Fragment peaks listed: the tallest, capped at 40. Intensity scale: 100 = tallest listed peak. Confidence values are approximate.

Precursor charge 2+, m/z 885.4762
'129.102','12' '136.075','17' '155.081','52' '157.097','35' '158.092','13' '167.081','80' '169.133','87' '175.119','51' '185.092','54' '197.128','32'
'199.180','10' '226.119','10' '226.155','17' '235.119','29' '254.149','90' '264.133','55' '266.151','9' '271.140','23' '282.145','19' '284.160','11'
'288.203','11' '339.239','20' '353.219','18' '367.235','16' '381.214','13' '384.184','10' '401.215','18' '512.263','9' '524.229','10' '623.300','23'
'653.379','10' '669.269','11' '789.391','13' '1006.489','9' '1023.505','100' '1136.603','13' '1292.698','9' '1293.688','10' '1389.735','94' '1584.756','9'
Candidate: PSPVPGVIPHTGMVPER
Est. probability: 99%
Theoretical neutral mass: 1768.9294 Da; Matched intensity: 86%; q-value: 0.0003; Protein: Uncharacterized protein (CHLRE_02g091900v5, A0A2K3E1D8); Position in protein: 624-640; Protein's organism: Chlamydomonas reinhardtii; Precursor neutral mass: 1768.938 Da
Ions assigned: 155.081 int(PG), 157.097 a_2, 158.092 y_1-17, 167.081 b_2-18, 169.133 int(PV-28), 175.119 y_1, 185.092 b_2, 197.128 int(PV), 235.119 int(PH), 254.149 a_3, 264.133 b_3-18, 266.151 int(SPV-18), 282.145 b_3, 284.160 int(SPV), 353.219 a_4, 367.235 int(PGVI), 381.214 b_4, 384.184 y_3-17, 401.215 y_3, 512.263 y_9^2+, 524.229 int(PHTGM), 623.300 int(PHTGMV), 789.391 y_7, 1006.489 y_9-17, 1023.505 y_9, 1136.603 y_10, 1292.698 y_12, 1389.735 y_13

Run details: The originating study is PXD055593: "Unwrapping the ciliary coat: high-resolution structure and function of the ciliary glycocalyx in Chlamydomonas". Sample source (organism): Chlamydomonas reinhardtii. The study characterises the ciliary glycocalyx of Chlamydomonas reinhardtii, whose main component is the mucin-like glycoprotein FMG1B, using cryo-EM, cryo-ET and proteomics, and compares wild type with fmg1b and fmg1a-fmg1b mutants. The runs deposited here are in-source CID LC-MS/MS analyses of isolated cilia from the wild-type strain, used to identify N-glycosites of FMG1B. Experimental condition: strain: M32; genotype: wild type; material: isolated cilia. Proteins were cut into peptides with trypsin. Peptides were fragmented with HCD and the spectra were recorded on Q Exactive HF.